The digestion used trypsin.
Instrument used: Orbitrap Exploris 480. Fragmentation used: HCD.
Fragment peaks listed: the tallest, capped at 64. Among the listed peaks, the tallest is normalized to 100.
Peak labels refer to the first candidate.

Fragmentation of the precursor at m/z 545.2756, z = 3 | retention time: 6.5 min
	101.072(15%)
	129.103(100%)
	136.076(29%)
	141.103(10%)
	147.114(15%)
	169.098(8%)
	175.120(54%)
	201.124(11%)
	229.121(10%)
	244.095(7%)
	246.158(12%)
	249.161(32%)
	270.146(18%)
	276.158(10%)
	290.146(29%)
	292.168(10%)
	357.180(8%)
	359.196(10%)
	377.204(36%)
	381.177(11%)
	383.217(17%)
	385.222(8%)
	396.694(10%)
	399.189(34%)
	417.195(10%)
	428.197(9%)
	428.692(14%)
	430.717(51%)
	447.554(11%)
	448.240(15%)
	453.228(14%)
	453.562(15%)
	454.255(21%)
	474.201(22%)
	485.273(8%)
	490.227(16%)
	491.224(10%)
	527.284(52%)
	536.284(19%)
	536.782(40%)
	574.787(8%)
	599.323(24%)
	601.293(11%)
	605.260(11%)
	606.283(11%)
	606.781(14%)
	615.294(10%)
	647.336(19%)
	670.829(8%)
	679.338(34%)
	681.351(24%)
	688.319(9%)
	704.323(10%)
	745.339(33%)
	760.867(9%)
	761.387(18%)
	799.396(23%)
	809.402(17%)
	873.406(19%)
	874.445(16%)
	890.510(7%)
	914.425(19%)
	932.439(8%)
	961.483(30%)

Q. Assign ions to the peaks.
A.
101.072  imm Q
136.076  imm Y
175.120  y1
246.158  y2
249.161  a2
357.180  internal-QDI
383.217  y3
428.197  y8-H2O^2
428.692  y8-NH3^2
453.228  y12^3
453.562  y12^3+i
454.255  y4
485.273  internal-KQDI
601.293  y5
606.283  y11-H2O^2
606.781  y11-NH3^2
615.294  y11^2
647.336  y12-CH4SO^2
670.829  y12-NH3^2
679.338  y12^2
681.351  y7-CH4SO
688.319  y6
745.339  y7
760.867  y13^2
809.402  y8-CH4SO
873.406  y8

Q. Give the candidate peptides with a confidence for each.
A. LYKQDIQGSM[Oxidation]AHAR
Chance of being right: 0.99
Runners-up: nothing close